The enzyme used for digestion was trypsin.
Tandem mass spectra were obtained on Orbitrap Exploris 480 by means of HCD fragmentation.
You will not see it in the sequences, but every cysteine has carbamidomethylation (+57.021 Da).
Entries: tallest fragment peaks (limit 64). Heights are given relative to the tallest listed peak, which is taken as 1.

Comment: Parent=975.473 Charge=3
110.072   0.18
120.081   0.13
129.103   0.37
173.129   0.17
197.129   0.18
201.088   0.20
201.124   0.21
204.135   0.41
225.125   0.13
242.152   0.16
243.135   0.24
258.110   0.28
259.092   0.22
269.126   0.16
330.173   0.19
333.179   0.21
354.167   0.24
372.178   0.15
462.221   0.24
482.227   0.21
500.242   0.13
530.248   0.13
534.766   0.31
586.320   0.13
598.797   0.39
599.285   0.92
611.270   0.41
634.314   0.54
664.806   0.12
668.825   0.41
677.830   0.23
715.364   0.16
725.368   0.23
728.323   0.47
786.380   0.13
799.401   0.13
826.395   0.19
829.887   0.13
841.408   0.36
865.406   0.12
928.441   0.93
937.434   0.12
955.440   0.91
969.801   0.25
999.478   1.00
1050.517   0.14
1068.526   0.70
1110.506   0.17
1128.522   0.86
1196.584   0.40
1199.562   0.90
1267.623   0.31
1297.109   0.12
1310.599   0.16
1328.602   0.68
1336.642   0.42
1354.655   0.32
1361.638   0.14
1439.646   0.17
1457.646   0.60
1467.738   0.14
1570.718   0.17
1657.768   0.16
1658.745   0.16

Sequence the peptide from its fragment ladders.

Neutral precursor mass: 2923.397 Da, from m/z 975.473 at charge 3+.

Start at 19.018 (water plus a proton) and follow the y series from the C-terminus:
y2 204.135: +185.117 = possibly G + K (order not shown)
y3 333.179: +129.044 = E
y4 462.221: +129.042 = E
y5 599.285: +137.064 = H
y6 728.323: +129.038 = E
y7 841.408: +113.085 = L/I
y8 928.441: +87.033 = S
y9 999.478: +71.037 = A
y10 1128.522: +129.044 = E
y11 1199.562: +71.040 = A
y12 1328.602: +129.040 = E
y13 1457.646: +129.044 = E
y14 1570.718: +113.072 = L/I
y15 1657.768: +87.050 = S
From the end of the y ladder to the whole peptide (MH+): 1266.64 = a gap (residues unknown)

b ladder, starting at 1.007 for a proton, read from the N-terminus:
b ion 225.125: +224.118 = a gap (residues unknown)
b ion 354.167: +129.042 = E
b ion 482.227: +128.060 = Q
b ion 611.270: +129.043 = E
b ion 826.395: +215.125 = possibly K + S (order not shown)
b ion 955.440: +129.045 = E
b ion 1068.526: +113.086 = L/I
b ion 1196.584: +128.058 = Q
b ion 1267.623: +71.039 = A
b ion 1354.655: +87.032 = S
b ion 1467.738: +113.083 = L/I

What the steps support is [224.118]EQE[215.125]ELQASLEEAEASLEHEE[185.117]; they leave the rest open. L stands for leucine or isoleucine, which have the same mass.

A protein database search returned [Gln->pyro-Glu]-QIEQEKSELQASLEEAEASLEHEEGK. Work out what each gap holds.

224.118 = [Gln->pyro-Glu]-QI (calculated 224.116)
215.125 = KS (calculated 215.127)
185.117 = GK (calculated 185.116)
Its calculated mass is 2923.357 Da, and the precursor gives 2923.397.

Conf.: high
Fragment assignments: immonium H at 110.07, y1-H2O at 129.10, internal-SL-CO at 173.13, a2 at 197.13, internal-EA at 201.09, internal-SL at 201.12, y2 at 204.14, b2 at 225.13, internal-LQ at 242.15, internal-IE at 243.14, internal-EQ at 258.11, internal-EE at 259.09, y3 at 333.18, b3 at 354.17, internal-LEE at 372.18, y4 at 462.22, b4 at 482.23, y9^2 at 500.24, b9^2 at 534.77, b10^2 at 598.80, y5 at 599.29, b5 at 611.27, b11^2 at 634.31, y12^2 at 664.81, b12-H2O^2 at 668.83, b12^2 at 677.83, b13-H2O^2 at 725.37, y6 at 728.32, b7 at 826.40, y7 at 841.41, y8 at 928.44, b8-H2O at 937.43, b8 at 955.44, y9 at 999.48, b9-H2O at 1050.52, b9 at 1068.53, y10-H2O at 1110.51, y10 at 1128.52, b10 at 1196.58, y11 at 1199.56, b11 at 1267.62, y12-H2O at 1310.60, y12 at 1328.60, b12-H2O at 1336.64, b12 at 1354.66, y13-H2O at 1439.65, y13 at 1457.65, b13 at 1467.74, y14 at 1570.72, y15 at 1657.77